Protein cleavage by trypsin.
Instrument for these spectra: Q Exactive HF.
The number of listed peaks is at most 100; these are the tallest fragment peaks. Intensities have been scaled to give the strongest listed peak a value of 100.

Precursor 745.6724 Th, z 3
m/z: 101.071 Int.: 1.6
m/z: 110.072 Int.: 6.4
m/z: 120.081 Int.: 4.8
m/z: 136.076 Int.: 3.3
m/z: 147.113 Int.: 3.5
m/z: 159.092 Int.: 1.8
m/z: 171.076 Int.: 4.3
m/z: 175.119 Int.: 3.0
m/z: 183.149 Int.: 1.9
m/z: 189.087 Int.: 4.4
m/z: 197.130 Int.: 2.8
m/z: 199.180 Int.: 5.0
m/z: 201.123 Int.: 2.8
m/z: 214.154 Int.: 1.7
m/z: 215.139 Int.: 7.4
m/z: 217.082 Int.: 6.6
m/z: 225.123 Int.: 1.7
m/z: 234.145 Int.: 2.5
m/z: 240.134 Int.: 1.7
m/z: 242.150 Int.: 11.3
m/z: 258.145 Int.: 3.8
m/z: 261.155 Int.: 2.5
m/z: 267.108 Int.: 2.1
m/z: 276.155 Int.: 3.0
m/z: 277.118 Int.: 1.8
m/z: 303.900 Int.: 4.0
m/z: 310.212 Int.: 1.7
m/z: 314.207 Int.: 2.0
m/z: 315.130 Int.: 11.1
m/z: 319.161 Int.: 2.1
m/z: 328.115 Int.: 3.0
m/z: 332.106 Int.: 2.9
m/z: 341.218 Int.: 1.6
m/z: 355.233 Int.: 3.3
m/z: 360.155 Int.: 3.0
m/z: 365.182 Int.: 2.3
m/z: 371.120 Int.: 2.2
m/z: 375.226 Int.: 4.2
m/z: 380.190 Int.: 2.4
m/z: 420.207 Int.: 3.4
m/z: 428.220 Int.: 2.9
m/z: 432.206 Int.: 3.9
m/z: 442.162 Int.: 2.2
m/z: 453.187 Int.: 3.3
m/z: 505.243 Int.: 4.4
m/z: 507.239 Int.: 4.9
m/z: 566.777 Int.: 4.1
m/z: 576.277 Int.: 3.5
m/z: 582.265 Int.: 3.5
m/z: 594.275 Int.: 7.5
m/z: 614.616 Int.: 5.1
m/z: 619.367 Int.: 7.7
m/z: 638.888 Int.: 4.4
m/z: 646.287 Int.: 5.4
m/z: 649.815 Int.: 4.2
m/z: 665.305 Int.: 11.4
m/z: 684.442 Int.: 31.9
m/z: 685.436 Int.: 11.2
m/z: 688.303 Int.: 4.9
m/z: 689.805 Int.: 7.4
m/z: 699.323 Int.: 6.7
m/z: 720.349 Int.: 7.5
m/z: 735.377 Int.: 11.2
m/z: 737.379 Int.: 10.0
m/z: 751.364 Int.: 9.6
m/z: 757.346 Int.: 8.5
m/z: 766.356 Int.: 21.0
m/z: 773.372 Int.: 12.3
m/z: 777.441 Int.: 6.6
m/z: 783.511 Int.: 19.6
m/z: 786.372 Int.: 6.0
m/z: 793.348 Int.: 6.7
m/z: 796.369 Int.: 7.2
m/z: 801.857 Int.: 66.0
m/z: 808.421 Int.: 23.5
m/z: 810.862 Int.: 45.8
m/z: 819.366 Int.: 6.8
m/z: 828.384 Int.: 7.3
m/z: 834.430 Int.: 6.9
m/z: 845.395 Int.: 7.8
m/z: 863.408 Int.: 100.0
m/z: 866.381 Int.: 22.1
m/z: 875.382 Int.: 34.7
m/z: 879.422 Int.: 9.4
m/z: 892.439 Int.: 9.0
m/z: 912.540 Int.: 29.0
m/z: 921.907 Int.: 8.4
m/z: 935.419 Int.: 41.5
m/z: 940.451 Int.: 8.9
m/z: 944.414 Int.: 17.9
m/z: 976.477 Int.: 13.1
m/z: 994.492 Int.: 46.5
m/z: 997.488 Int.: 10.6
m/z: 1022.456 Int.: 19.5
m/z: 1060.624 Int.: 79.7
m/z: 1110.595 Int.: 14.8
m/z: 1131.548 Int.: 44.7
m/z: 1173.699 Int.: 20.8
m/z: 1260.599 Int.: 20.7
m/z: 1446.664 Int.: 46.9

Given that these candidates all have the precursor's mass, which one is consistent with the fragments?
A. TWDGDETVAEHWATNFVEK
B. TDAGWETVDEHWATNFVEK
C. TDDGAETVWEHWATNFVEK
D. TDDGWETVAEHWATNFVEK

TDDGAETVWEHWATNFVEK, choice C. b and y ions matched to peaks: 8 for A, 9 for B, 12 for C and 10 for D.

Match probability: 99%
Identified fragments:
mz,ion
110.072,imm H
120.081,imm F
147.113,y1
159.092,imm W
189.087,a2
217.082,b2
258.145,y2-H2O
276.155,y2
332.106,b3
371.120,b4-H2O
375.226,y3
442.162,b5-H2O
453.187,int. WEH
720.349,y6-NH3
737.379,y6
773.372,y12^2
808.421,y7
879.422,y14-H2O^2
921.907,b16-H2O^2
976.477,y8-H2O
994.492,y8
1131.548,y9
1260.599,y10
1446.664,y11